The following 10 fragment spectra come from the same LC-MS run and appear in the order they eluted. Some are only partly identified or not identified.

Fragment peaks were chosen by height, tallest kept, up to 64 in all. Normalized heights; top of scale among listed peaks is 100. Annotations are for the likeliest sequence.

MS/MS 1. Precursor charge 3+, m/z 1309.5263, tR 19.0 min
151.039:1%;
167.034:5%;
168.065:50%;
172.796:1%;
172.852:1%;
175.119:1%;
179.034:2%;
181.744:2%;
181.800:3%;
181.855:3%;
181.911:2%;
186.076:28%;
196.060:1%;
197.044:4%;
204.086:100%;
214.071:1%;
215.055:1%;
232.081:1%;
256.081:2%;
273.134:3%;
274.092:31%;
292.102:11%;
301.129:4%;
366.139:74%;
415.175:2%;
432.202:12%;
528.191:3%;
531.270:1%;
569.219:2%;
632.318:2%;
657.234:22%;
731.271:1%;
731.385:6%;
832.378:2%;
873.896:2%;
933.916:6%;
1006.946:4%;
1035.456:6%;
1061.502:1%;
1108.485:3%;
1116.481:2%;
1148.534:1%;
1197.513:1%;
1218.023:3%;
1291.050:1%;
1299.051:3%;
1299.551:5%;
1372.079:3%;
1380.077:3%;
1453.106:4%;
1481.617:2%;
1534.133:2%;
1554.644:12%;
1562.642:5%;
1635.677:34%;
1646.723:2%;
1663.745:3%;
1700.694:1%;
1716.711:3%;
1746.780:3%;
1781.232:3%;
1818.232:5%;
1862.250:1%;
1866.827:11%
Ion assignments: 175.119 (y1), 432.202 (y3), 531.270 (y4), 632.318 (y5), 731.385 (y6), 1061.502 (y9), 1148.534 (y10), 301.129 (b2), 415.175 (y3-NH3), 273.134 (a2), 168.065 (HexNAc-2H2O oxonium), 186.076 (HexNAc-H2O oxonium), 204.086 (HexNAc oxonium), 274.092 (NeuAc-H2O oxonium), 292.102 (NeuAc oxonium), 366.139 (HexHexNAc oxonium), 528.191 (Hex2HexNAc oxonium), 657.234 (HexHexNAcNeuAc oxonium), 832.378 (Y0²⁺), 933.916 (Y1²⁺), 1006.946 (Y1+Fuc²⁺), 1035.456 (Y2²⁺), 1108.485 (Y2+Fuc²⁺), 1197.513 (Y4²⁺), 1663.745 (Y0), 1866.827 (Y1)
Rank 1: HYTN(+2262.81)SSQDVTVPC(+57.02)R
Probability: 90%
Other candidates: none in contention
Modifications: an N-glycan of composition HexNAc5Hex5Fuc1NeuAc1 on N4 and carbamidomethylation on C13 | Elemental formula: C155H248N28O87S | Explained intensity: 75% | Measured neutral mass: 3925.557 Da

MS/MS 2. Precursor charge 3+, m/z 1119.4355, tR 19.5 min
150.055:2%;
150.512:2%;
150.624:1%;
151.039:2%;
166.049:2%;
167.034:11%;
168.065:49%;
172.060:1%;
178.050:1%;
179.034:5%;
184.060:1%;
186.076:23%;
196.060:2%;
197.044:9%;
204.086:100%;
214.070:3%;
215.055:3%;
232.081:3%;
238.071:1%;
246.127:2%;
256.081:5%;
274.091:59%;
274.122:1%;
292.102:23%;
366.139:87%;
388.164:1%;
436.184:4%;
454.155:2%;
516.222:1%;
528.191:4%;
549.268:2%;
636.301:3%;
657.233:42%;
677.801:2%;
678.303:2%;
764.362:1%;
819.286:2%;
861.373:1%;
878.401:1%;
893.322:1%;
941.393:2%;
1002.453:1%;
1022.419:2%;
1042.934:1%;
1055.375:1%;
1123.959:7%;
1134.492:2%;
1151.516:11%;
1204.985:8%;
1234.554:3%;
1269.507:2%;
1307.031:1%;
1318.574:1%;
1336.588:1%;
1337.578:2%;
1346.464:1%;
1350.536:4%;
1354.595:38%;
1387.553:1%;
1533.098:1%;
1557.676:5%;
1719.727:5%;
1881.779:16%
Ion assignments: 436.184 (y3), 549.268 (y4), 636.301 (y5), 764.362 (y6), 878.401 (y7), 274.122 (b2), 388.164 (b3), 516.222 (b4), 861.373 (y7-NH3), 246.127 (a2), 168.065 (HexNAc-2H2O oxonium), 186.076 (HexNAc-H2O oxonium), 204.086 (HexNAc oxonium), 274.091 (NeuAc-H2O oxonium), 292.102 (NeuAc oxonium), 366.139 (HexHexNAc oxonium), 528.191 (Hex2HexNAc oxonium), 657.233 (HexHexNAcNeuAc oxonium), 677.801 (Y1²⁺), 941.393 (Y4²⁺), 1022.419 (Y5²⁺), 1151.516 (Y0), 1354.595 (Y1), 1557.676 (Y2), 1719.727 (Y3), 1881.779 (Y4), 678.303 (Y1²⁺ M+1)
Rank 1: C(+57.02)IN(+2204.77)QSIC(+57.02)EK
Probability: 90%
Other candidates: none in contention
Modifications: carbamidomethylation on C1, an N-glycan of composition HexNAc4Hex5NeuAc2 on N3 and carbamidomethylation on C7 | Elemental formula: C129H214N20O78S2 | Explained intensity: 84% | Measured neutral mass: 3355.285 Da

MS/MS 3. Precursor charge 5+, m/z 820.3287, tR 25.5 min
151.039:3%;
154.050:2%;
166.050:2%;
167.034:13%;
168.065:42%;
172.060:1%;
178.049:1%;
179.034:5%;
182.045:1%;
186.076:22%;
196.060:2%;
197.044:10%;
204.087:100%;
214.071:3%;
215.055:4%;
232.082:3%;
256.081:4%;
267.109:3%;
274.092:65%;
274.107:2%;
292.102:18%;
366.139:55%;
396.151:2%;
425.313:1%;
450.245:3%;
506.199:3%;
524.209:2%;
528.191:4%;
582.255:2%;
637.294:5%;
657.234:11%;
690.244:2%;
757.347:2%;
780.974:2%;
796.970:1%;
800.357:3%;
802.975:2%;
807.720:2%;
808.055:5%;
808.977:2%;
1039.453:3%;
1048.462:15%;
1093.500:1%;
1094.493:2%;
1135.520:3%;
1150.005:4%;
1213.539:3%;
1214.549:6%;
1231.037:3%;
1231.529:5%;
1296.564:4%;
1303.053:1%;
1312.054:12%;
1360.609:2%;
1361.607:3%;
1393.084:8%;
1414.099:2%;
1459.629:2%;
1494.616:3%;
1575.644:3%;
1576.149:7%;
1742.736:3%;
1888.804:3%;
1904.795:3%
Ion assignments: 450.245 (y3), 1093.500 (y9), 267.109 (b2), 396.151 (b3), 524.209 (b5), 637.294 (b6), 800.357 (b7), 506.199 (b5-H2O), 168.065 (HexNAc-2H2O oxonium), 186.076 (HexNAc-H2O oxonium), 204.087 (HexNAc oxonium), 274.092 (NeuAc-H2O oxonium), 292.102 (NeuAc oxonium), 366.139 (HexHexNAc oxonium), 528.191 (Hex2HexNAc oxonium), 657.234 (HexHexNAcNeuAc oxonium), 1048.462 (Y1²⁺), 1150.005 (Y2²⁺), 1231.037 (Y3²⁺), 1312.054 (Y4²⁺), 1393.084 (Y5²⁺), 1231.529 (Y3²⁺ M+1)
Rank 1: EHEGAIYPDN(+2204.77)TTDFQR
Probability: 90%
Other candidates: none in contention
Modifications: an N-glycan of composition HexNAc4Hex5NeuAc2 on N10 | Elemental formula: C165H253N29O91 | Explained intensity: 74% | Measured neutral mass: 4096.607 Da

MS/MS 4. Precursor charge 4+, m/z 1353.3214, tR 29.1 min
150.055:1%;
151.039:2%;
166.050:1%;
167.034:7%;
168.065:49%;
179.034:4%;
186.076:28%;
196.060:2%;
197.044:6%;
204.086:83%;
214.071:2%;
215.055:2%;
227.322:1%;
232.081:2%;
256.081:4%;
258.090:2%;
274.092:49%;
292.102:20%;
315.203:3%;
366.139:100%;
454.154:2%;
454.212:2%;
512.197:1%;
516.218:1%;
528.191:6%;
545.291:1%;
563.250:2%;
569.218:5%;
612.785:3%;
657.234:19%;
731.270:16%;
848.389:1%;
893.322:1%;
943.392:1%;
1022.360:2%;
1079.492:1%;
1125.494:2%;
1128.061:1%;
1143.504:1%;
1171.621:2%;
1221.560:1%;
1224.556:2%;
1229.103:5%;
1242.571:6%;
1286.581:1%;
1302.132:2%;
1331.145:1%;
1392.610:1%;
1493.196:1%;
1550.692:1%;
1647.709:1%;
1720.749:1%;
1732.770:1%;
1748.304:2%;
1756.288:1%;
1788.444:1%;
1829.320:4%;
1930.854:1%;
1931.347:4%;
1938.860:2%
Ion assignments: no ion series assigned
Rank 1: not identified
Measured neutral mass: 5409.256 Da

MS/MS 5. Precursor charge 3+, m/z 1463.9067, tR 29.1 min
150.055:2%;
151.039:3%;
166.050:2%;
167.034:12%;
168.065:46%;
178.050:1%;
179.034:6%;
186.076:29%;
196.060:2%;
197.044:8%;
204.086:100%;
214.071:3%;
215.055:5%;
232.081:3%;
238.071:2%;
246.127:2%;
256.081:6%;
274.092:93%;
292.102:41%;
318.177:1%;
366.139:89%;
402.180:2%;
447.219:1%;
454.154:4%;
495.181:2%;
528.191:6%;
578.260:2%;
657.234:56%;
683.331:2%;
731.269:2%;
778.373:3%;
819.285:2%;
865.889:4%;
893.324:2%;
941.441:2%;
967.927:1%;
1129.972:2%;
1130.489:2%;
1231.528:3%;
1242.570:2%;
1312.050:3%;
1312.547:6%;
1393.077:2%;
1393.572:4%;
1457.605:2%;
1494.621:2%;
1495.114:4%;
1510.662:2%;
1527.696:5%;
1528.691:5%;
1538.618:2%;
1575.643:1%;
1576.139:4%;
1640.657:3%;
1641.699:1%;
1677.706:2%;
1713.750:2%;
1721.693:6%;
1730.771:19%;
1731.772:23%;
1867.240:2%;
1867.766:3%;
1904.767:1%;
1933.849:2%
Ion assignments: 318.177 (y3), 447.219 (y4), 578.260 (y5), 778.373 (y7), 941.441 (y8), 402.180 (b3), 246.127 (a2), 168.065 (HexNAc-2H2O oxonium), 186.076 (HexNAc-H2O oxonium), 204.086 (HexNAc oxonium), 274.092 (NeuAc-H2O oxonium), 292.102 (NeuAc oxonium), 366.139 (HexHexNAc oxonium), 528.191 (Hex2HexNAc oxonium), 657.234 (HexHexNAcNeuAc oxonium), 865.889 (Y1²⁺), 1527.696 (Y0), 1730.771 (Y1), 1933.849 (Y2), 1528.691 (Y0 M+1), 1731.772 (Y1 M+1)
Rank 1: C(+57.02)IQAN(+2861.00)YSLMENGK with an M+1 precursor
Probability: 90%
Other candidates: none in contention
Modifications: carbamidomethylation on C1 and an N-glycan of composition HexNAc5Hex6NeuAc3 on N5 | Elemental formula: C172H278N26O101S2 | Explained intensity: 80% | Measured neutral mass: 4388.698 Da (M+1 peak)

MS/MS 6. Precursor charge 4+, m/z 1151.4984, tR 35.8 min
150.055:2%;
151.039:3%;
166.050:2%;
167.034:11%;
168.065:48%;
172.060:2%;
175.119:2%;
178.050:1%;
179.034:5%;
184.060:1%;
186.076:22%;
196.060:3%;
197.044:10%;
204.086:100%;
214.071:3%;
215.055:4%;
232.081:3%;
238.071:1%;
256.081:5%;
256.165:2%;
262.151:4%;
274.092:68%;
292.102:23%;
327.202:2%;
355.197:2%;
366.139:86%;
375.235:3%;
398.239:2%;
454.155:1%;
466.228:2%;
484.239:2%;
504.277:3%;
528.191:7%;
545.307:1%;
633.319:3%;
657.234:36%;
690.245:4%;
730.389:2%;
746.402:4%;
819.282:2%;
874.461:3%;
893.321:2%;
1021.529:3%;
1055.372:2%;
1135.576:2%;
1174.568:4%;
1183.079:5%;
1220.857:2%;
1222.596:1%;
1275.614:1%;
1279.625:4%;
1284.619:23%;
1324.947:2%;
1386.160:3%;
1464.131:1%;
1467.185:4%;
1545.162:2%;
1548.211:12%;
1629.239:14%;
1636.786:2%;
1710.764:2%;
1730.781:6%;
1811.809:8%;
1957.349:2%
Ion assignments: 175.119 (y1), 262.151 (y2), 375.235 (y3), 504.277 (y4), 633.319 (y5), 746.402 (y6), 874.461 (y7), 1021.529 (y8), 1135.576 (y9), 1222.596 (y10), 1279.625 (y11), 256.165 (b3), 327.202 (b4), 398.239 (b5), 545.307 (b6), 730.389 (b8), 168.065 (HexNAc-2H2O oxonium), 186.076 (HexNAc-H2O oxonium), 204.086 (HexNAc oxonium), 274.092 (NeuAc-H2O oxonium), 292.102 (NeuAc oxonium), 366.139 (HexHexNAc oxonium), 528.191 (Hex2HexNAc oxonium), 657.234 (HexHexNAcNeuAc oxonium), 1183.079 (Y0²⁺), 1284.619 (Y1²⁺), 1386.160 (Y2²⁺), 1467.185 (Y3²⁺), 1548.211 (Y4²⁺), 1629.239 (Y5²⁺)
Rank 1: AALAAFNAQNNGSNFQLEEISR carrying about 2238 Da of N-glycan of unsettled composition
Probability: 90%
Other candidates: none in contention
Measured neutral mass: 4601.964 Da

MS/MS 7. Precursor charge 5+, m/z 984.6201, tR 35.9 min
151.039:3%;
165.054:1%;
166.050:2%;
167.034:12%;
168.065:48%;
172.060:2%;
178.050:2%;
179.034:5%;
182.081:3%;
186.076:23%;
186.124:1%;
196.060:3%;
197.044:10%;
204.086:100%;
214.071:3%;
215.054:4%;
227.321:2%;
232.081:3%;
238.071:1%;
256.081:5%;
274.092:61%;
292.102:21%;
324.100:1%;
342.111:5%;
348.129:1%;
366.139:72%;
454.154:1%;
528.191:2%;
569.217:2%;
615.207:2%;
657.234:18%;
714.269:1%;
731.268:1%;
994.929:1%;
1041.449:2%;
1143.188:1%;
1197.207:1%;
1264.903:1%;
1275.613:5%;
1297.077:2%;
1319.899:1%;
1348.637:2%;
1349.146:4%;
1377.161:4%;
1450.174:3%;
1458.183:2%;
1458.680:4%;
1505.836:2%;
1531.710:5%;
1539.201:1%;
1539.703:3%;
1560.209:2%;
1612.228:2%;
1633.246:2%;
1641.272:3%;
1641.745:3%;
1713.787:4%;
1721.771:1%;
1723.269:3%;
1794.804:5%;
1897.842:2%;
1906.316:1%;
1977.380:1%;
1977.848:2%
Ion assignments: no ion series assigned
Rank 1: unknown
Measured neutral mass: 4918.064 Da

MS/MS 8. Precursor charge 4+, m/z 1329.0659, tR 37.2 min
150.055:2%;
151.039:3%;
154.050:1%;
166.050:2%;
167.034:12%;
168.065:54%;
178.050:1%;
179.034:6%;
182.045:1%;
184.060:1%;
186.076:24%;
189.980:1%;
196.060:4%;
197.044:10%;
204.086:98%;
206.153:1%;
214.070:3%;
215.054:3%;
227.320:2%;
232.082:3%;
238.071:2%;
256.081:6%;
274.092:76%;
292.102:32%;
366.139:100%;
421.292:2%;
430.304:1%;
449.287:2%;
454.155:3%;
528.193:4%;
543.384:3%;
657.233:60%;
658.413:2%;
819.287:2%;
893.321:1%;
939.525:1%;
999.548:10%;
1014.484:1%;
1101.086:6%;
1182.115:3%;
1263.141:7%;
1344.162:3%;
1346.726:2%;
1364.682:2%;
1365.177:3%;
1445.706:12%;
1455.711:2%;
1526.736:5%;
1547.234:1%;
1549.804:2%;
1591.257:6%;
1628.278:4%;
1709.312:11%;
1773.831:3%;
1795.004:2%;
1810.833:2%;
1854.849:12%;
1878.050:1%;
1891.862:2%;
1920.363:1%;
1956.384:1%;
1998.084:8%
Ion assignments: 430.304 (y4), 543.384 (y5), 658.413 (y6), 1346.726 (y12), 449.287 (b4), 421.292 (a4), 168.065 (HexNAc-2H2O oxonium), 186.076 (HexNAc-H2O oxonium), 204.086 (HexNAc oxonium), 274.092 (NeuAc-H2O oxonium), 292.102 (NeuAc oxonium), 366.139 (HexHexNAc oxonium), 528.193 (Hex2HexNAc oxonium), 657.233 (HexHexNAcNeuAc oxonium), 999.548 (Y1²⁺), 1101.086 (Y2²⁺), 1182.115 (Y3²⁺), 1263.141 (Y4²⁺), 1344.162 (Y5²⁺), 1795.004 (Y0), 1998.084 (Y1)
Rank 1: VVLHPN(+3517.23)YSQVDIGLIK with an M+1 precursor
Probability: 90%
Other candidates: none in contention
Modifications: an N-glycan of composition HexNAc6Hex7NeuAc4 on N6 | Elemental formula: C217H351N31O120 | Explained intensity: 77% | Measured neutral mass: 5312.234 Da (M+1 peak)

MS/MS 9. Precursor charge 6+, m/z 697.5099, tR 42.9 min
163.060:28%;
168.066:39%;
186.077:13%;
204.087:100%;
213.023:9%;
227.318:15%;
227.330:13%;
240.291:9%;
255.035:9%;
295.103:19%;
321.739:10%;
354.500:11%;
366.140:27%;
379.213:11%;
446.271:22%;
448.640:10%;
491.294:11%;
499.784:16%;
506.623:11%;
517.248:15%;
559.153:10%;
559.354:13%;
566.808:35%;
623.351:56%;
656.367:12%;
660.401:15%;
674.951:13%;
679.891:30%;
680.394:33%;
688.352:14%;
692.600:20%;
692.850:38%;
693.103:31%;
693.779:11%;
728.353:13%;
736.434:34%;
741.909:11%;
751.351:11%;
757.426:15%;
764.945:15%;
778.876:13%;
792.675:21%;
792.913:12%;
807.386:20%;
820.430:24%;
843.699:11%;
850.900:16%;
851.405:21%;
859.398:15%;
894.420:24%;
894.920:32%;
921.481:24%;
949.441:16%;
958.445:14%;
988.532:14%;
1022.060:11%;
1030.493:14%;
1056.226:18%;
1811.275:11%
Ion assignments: 446.271 (y4), 559.354 (y5), 660.401 (y6), 820.430 (y7), 921.481 (y8), 566.808 (b10²⁺), 623.351 (b11²⁺), 679.891 (b12²⁺), 736.434 (b13²⁺), 491.294 (b13³⁺), 764.945 (b14²⁺), 1022.060 (b19²⁺), 168.066 (HexNAc-2H2O oxonium), 186.077 (HexNAc-H2O oxonium), 204.087 (HexNAc oxonium), 366.140 (HexHexNAc oxonium), 988.532 (Y0³⁺), 1056.226 (Y1³⁺), 680.394 (b12²⁺ M+1)
Rank 1: LSLHRPALEDLLLGSEAN(+1216.42)LTC(+57.02)TLTGLR
Probability: 90%
Other candidates: none in contention
Modifications: an N-glycan of composition HexNAc2Hex5 on N18 and carbamidomethylation on C21 | Elemental formula: C174H295N39O76S | Explained intensity: 46% | Measured neutral mass: 4179.016 Da

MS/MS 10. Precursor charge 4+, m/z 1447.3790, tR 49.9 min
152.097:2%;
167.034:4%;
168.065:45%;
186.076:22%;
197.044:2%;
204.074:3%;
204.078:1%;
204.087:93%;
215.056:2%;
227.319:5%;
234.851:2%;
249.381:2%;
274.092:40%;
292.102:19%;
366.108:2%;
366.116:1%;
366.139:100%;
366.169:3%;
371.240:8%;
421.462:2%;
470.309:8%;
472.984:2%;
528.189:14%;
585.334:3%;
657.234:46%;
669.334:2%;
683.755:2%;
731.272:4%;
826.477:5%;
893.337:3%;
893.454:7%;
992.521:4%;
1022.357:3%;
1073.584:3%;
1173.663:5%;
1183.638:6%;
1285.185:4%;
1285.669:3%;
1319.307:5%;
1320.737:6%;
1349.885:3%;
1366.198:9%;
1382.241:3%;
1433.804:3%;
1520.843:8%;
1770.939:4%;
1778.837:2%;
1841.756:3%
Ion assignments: 371.240 (y3), 470.309 (y4), 585.334 (y5), 826.477 (y7), 1173.663 (y10), 1320.737 (y11), 1433.804 (y12), 1520.843 (y13), 168.065 (HexNAc-2H2O oxonium), 186.076 (HexNAc-H2O oxonium), 204.087 (HexNAc oxonium), 274.092 (NeuAc-H2O oxonium), 292.102 (NeuAc oxonium), 366.139 (HexHexNAc oxonium), 528.189 (Hex2HexNAc oxonium), 657.234 (HexHexNAcNeuAc oxonium), 1183.638 (Y1²⁺), 1366.198 (Y3²⁺)
Rank 1: VSNQTLSLFFTVLQDVPVR, glycosylated (about 3622 Da of glycan, composition uncertain), taking the precursor as the M+1 isotope peak
Probability: 90%
Other candidates: none in contention
Measured neutral mass: 5785.487 Da

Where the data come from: Conditions of this sample: material: plasma. Peptides were produced with trypsin as the protease. Dissociation method: HCD.